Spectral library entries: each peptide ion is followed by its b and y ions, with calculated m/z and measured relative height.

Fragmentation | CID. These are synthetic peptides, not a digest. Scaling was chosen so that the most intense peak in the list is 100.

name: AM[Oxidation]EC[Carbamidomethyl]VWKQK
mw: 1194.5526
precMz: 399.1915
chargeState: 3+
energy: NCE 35
peaks:
- [489.247, 100, "y7^2+"]
- [562.765, 40, "y8^2+"]
- [138.089, 19, "y2^2+"]
- [424.726, 10, "y6^2+"]
- [219.080, 9, "b2"]
- [202.137, 9, "y3^2+"]
- [589.346, 6, "y4"]
- [508.153, 3, "b4"]
- [607.221, 2, "b5"]
- [525.231, 2, "b8^2+"]
- [295.176, 2, "y4^2+"]
- [275.171, 2, "y2"]
- [147.113, 2, "y1"]
- [348.122, 2, "b3"]
- [793.301, 2, "b6"]
- [344.711, 1, "y5^2+"]
- [688.414, 1, "y5"]
- [403.266, 1, "y3"]
- [461.202, 1, "b7^2+"]
- [921.396, 1, "b7"]
- [848.445, 1, "y6"]

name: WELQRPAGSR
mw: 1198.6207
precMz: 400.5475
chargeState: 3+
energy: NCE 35
peaks:
- [442.757, 100, "y8^2+"]
- [507.278, 26, "y9^2+"]
- [386.215, 17, "y7^2+"]
- [316.129, 16, "b2"]
- [357.190, 6, "b5^2+"]
- [322.185, 6, "y6^2+"]
- [487.262, 5, "y5"]
- [429.213, 2, "b3"]
- [244.135, 1, "y5^2+"]
- [390.210, 1, "y4"]
- [319.172, 1, "y3"]
- [557.272, 1, "b4"]
- [441.235, 1, "b7^2+"]
- [160.090, 1, "y3^2+"]
- [469.746, 1, "b8^2+"]
- [713.373, 1, "b5"]
- [175.119, 1, "y1"]
- [643.363, 1, "y6"]
- [262.151, 1, "y2"]

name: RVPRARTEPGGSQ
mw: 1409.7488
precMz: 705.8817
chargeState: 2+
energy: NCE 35
peaks:
- [675.294, 100, "y7"]
- [445.204, 63, "y5"]
- [632.847, 56, "b12^2+"]
- [627.831, 51, "y12^2+"]
- [560.820, 27, "b10^2+"]
- [966.559, 23, "b8"]
- [589.331, 22, "b11^2+"]
- [902.433, 19, "y9"]
- [1155.587, 17, "y11"]
- [348.151, 16, "y4"]
- [580.368, 14, "b5"]
- [1254.655, 12, "y12"]
- [483.783, 12, "b8^2+"]
- [509.331, 11, "b4"]
- [831.396, 10, "y8"]
- [736.469, 9, "b6"]
- [574.247, 8, "y6"]
- [578.297, 7, "y11^2+"]
- [532.310, 5, "b9^2+"]
- [837.517, 4, "b7"]
- [416.201, 4, "y8^2+"]
- [256.177, 3, "b2"]
- [419.262, 3, "b7^2+"]
- [529.771, 2, "y10^2+"]
- [1063.612, 1, "b9"]

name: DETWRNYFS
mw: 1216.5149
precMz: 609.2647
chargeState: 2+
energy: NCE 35
peaks:
- [556.743, 100, "b8^2+"]
- [965.411, 34, "b7"]
- [253.118, 12, "y2"]
- [483.209, 11, "b7^2+"]
- [487.230, 10, "y7^2+"]
- [973.453, 9, "y7"]
- [686.326, 7, "y5"]
- [872.405, 7, "y6"]
- [688.305, 7, "b5"]
- [1112.480, 5, "b8"]
- [245.077, 5, "b2"]
- [802.348, 4, "b6"]
- [346.124, 4, "b3"]
- [551.751, 4, "y8^2+"]
- [530.225, 3, "y4"]
- [416.182, 2, "y3"]
- [532.204, 2, "b4"]
- [436.706, 1, "y6^2+"]
- [401.678, 1, "b6^2+"]
- [1102.495, 1, "y8"]

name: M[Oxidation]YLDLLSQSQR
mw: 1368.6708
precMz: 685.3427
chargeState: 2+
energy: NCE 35
peaks:
- [605.300, 100, "y5"]
- [946.495, 51, "y8"]
- [718.384, 49, "y6"]
- [765.385, 49, "b6"]
- [390.210, 31, "y3"]
- [652.301, 30, "b5"]
- [424.190, 27, "b3"]
- [1059.579, 24, "y9"]
- [518.268, 23, "y4"]
- [539.217, 21, "b4"]
- [831.468, 20, "y7"]
- [311.106, 18, "b2"]
- [980.476, 14, "b8"]
- [852.417, 11, "b7"]
- [303.154, 6, "y5^2+"]
- [303.178, 6, "y2"]
- [1067.508, 6, "b9"]
- [1195.566, 5, "b10"]
- [1222.643, 1, "y10"]
- [530.293, 1, "y9^2+"]
- [611.825, 1, "y10^2+"]
- [473.751, 1, "y8^2+"]

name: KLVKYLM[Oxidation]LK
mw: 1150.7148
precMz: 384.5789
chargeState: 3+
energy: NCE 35
peaks:
- [512.317, 100, "y8^2+"]
- [455.775, 45, "y7^2+"]
- [342.193, 41, "y5^2+"]
- [373.252, 33, "b6^2+"]
- [520.316, 16, "y4"]
- [406.241, 15, "y6^2+"]
- [683.380, 15, "y5"]
- [469.350, 13, "b4"]
- [407.232, 10, "y3"]
- [341.255, 7, "b3"]
- [811.475, 4, "y6"]
- [147.113, 4, "y1"]
- [316.710, 3, "b5^2+"]
- [446.770, 2, "b7^2+"]
- [260.197, 2, "y2"]
- [260.662, 2, "y4^2+"]
- [242.186, 2, "b2"]
- [235.178, 1, "b4^2+"]
- [632.413, 1, "b5"]
- [910.543, 1, "y7"]
- [745.497, 1, "b6"]
- [171.131, 1, "b3^2+"]
- [892.532, 1, "b7"]